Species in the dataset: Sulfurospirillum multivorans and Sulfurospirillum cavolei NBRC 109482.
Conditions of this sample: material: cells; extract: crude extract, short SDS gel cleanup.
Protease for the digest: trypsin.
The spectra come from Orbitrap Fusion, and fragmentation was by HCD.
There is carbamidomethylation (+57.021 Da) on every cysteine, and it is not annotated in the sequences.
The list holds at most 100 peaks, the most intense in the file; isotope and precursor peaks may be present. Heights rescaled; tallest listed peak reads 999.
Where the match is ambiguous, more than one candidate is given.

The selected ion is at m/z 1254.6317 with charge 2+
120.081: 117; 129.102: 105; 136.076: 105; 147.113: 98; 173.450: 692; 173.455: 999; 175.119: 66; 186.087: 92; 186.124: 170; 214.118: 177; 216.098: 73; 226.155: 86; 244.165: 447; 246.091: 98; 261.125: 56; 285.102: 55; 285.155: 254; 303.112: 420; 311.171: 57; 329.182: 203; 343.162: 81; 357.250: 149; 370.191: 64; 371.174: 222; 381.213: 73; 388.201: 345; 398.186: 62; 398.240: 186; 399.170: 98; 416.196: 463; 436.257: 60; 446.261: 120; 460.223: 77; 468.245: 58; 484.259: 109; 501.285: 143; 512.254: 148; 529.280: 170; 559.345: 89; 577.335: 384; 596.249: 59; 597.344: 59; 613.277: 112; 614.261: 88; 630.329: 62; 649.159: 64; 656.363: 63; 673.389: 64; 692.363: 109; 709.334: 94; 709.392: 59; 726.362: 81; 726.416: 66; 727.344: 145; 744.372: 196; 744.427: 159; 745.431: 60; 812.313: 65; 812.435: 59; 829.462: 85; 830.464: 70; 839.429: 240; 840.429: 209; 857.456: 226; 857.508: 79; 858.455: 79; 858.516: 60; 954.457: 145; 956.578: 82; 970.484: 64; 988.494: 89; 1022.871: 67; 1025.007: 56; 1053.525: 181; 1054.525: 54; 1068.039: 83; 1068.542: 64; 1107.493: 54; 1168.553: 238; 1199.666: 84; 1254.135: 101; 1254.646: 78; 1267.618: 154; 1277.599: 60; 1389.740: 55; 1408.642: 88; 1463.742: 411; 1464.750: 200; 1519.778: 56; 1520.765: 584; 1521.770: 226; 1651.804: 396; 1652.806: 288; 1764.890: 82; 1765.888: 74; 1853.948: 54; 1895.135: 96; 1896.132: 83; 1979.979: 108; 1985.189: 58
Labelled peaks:
- y1+ +K, 147.113
- y2+ +P, 244.165
- y3+ +L, 357.250
- y5+ +GY, 577.335
- y6+ +N[+0.9840], 692.363
- y7+ +F, 839.429
- y8+ +D, 954.457
- y9+ +V, 1053.525
- y10+ +D, 1168.553
- y11+ +V, 1267.618
- y13+ +PV, 1463.742
- y14+ +G, 1520.765
- y15+ +M, 1651.804
- y16+ +I, 1764.890
- y18+ +SQ, 1979.979
- b2+ +MN, 246.091
- b3+ +G, 303.112
- b4+ +L, 416.196
- b5+ +I, 529.280
- b7+ +SQ, 744.372
- b8+ +I, 857.456
- b9+ +M, 988.494
- y1-H2O+, 129.102
- y2-H2O+, 226.155
- b3-H2O+, 285.102
- b4-H2O+, 398.186
- b4-NH3+, 399.170
- b5-NH3+, 512.254
- b7-H2O+, 726.362
- b7-NH3+, 727.344
- b9-H2O+, 970.484
- a4+, 388.201
- a5+, 501.285
- a8+, 829.462
- SQ internal, 216.098
- NGL internal, 285.155
- ISQ-H2O internal, 311.171
- ISQ internal, 329.182
- NGLI internal, 398.240
- SQIM internal, 460.223
- immonium F, 120.081
- immonium Y, 136.076
- a8+ iso1, 830.464
- y7+ iso1, 840.429
- b8+ iso1, 858.455
- y9+ iso1, 1054.525
- y13+ iso1, 1464.750
- y14+ iso1, 1521.770
- y15+ iso1, 1652.806
- y16+ iso1, 1765.888
Interpretation: MNGLISQIMGPVVDVDFN[+0.9840]GYLPK
ID confidence: confident
Molecular formula: C113H178N26O34S2 | Precursor error: +1.9 ppm | Share of listed intensity explained: 62% | Backbone bonds with an ion: 18 of 22 | Source protein: ATP synthase subunit beta (atpD, A0AA86AK08) | Neutral mass: 2507.249 Da | Residues whose order the peaks leave open: M1-N2, S6-Q7, P11-V12, G19-Y20